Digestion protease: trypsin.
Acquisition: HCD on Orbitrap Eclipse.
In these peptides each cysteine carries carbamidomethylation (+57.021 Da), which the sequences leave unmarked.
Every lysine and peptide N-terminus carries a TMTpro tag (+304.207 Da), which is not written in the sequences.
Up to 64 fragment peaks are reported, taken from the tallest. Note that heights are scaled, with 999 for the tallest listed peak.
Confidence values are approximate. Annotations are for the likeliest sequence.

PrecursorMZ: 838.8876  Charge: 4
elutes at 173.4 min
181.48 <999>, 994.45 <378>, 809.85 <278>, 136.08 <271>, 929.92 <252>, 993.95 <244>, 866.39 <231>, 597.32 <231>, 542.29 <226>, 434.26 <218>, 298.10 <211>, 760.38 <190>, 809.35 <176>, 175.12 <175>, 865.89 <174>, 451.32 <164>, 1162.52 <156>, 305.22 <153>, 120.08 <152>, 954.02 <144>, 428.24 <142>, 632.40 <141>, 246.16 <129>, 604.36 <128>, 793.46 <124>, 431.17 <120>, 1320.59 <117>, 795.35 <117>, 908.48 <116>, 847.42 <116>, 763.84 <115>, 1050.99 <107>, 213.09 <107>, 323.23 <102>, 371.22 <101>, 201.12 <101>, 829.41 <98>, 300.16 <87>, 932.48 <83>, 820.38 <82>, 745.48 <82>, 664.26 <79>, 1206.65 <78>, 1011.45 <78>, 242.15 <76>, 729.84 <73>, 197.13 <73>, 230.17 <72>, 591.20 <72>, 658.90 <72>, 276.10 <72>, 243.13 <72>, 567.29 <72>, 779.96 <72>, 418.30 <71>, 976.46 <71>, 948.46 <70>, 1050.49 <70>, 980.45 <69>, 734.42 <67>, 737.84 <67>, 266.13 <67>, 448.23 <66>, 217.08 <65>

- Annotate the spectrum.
  994.45 [b(14)++ iso1], 809.85 [b(11)++ iso1], 136.08 [immonium Y], 929.92 [b(13)++], 993.95 [b(14)++], 866.39 [b(12)++ iso1], 597.32 [b(2)+], 434.26 [b(1)+], 760.38 [b(3)+], 809.35 [b(11)++], 865.89 [b(12)++], 1162.52 [b(7)+], 305.22 [tag ion], 431.17 [y(3)+], 1320.59 [b(9)+], 847.42 [b(4)+], 1050.99 [b(15)++ iso1], 829.41 [b(4)-H2O+], 300.16 [int(EAV)], 664.26 [y(5)-CH4SO+], 1011.45 [y(8)+], 591.20 [y(4)+], 276.10 [y(2)-H2O+], 976.46 [b(5)+], 948.46 [y(15)++], 1050.49 [b(15)++]

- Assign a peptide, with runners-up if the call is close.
  EYYSEADASHCIQQILEAVLHCHQM(+15.99) (98%)